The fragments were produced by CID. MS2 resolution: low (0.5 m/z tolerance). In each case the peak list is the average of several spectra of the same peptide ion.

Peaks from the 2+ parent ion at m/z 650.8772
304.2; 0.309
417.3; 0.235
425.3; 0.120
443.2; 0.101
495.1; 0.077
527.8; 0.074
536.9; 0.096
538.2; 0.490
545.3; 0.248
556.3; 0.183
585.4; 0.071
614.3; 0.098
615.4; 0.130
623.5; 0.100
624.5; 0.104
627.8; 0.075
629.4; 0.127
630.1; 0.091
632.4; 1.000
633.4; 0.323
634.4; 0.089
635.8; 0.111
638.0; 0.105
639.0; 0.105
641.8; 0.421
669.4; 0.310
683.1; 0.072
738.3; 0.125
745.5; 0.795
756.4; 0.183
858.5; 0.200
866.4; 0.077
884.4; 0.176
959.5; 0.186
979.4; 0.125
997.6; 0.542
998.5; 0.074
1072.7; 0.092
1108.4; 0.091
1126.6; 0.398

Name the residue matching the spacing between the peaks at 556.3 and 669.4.
The spacing comes out at 113.1. That corresponds to leucine or isoleucine (L/I), residue mass 113.1.

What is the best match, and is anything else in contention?
DILTIISQLER (0.99)

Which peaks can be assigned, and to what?
304.2 y2, 417.3 y3, 425.3 b4-H2O, 443.2 b4, 527.8 y9-H2O 2+, 536.9 y9 2+, 545.3 y4, 556.3 b5, 614.3 y5-H2O, 615.4 y5-NH3, 632.4 y5, 633.4 y5 M+1, 641.8 p-H2O 2+, 669.4 b6, 745.5 y6, 756.4 b7, 858.5 y7, 866.4 b8-H2O, 884.4 b8, 959.5 y8, 997.6 b9, 998.5 b9 M+1, 1072.7 y9, 1126.6 b10